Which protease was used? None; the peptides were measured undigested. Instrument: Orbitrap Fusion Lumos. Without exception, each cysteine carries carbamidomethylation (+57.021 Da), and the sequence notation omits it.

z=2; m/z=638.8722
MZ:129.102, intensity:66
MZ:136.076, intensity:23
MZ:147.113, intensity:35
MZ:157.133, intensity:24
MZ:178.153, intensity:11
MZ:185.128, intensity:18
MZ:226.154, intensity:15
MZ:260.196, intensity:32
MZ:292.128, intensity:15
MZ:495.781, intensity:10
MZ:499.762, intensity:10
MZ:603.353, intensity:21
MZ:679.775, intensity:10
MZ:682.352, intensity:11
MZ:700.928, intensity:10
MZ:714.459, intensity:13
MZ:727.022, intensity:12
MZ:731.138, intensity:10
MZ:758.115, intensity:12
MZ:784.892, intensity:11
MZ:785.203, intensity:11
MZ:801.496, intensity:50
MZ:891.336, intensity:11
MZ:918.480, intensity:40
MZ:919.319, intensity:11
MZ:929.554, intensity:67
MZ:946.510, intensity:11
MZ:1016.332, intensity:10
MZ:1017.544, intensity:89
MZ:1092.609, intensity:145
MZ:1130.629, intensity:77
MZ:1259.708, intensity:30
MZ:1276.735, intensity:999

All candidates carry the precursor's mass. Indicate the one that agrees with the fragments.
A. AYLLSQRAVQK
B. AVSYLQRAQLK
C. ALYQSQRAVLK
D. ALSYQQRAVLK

Final answer: C, ALYQSQRAVLK. A count of matched b and y ions gives 4 for A, 5 for B, 11 for C and 9 for D.

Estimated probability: 0.99
Annotated peaks:
y1-H2O 129.10
Y immonium 136.08
y1 147.11
a2 157.13
b2 185.13
y2 260.20
y10^2 603.35
y6 714.46
y7 801.50
b8 918.48
y8 929.55
b9 1017.54
y9 1092.61
b10 1130.63
p 1276.74